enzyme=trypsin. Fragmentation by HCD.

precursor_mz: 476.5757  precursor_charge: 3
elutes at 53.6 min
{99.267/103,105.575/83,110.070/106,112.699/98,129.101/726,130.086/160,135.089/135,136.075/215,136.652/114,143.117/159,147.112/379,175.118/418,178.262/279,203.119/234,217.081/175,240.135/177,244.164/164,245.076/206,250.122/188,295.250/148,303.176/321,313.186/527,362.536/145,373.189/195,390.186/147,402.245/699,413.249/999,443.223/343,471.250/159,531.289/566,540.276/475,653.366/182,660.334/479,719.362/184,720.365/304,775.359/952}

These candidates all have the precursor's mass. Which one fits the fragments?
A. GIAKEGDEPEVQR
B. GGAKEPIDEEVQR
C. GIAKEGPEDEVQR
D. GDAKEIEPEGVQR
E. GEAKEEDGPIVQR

Answer: B

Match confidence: 99%
Ion assignments:
ion	m/z
y(1)	175.118
int. DE-CO	217.081
int. DE	245.076
y(2)	303.176
y(3)	402.245
b(5)	443.223
y(4)	531.289
b(6)	540.276
b(7)	653.366
y(5)	660.334
y(6)	775.359